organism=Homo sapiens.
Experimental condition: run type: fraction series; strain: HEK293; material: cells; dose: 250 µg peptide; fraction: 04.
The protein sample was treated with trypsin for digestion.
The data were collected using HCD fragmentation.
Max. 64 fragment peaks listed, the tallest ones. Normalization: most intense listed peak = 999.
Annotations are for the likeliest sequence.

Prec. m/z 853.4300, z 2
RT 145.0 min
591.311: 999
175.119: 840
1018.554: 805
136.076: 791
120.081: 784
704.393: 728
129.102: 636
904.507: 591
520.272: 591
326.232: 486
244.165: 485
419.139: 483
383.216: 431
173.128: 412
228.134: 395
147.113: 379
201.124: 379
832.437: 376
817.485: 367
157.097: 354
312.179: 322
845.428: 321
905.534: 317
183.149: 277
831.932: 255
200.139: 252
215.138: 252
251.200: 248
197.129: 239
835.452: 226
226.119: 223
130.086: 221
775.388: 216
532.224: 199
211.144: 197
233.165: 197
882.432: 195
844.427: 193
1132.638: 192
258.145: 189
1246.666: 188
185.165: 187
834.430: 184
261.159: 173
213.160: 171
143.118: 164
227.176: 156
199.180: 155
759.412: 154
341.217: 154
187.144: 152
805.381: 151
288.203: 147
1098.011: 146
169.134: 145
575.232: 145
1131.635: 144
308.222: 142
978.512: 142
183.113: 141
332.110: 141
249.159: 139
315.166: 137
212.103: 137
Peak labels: 129.102 (a1), 157.097 (b1), 175.119 (y1), 226.119 (b2-H2O), 312.179 (y2), 315.166 (LNS internal), 332.110 (TDD internal), 383.216 (y3), 419.139 (STDD internal), 520.272 (y4), 575.232 (b5), 591.311 (y5), 704.393 (y6), 775.388 (y14²⁺), 817.485 (y7), 844.427 (precursor-H2O²⁺), 904.507 (y8), 1018.554 (y9), 1131.635 (y10), 1132.638 (y10 isotope), 1246.666 (y11)
Match: [+43.0058]-LSTDDLNSLIAHAHR
Confidence: 0.99
Modified residues: carbamylation on the N-terminus
Elemental formula: C71H116N24O25
Calculated monoisotopic mass: 1704.8543 Da
Source protein: MICOS complex subunit MIC60 (IMMT, Q16891)
Residues: 396-410
Precursor neutral mass: 1704.845 Da
Order not shown by the fragments: S2-D4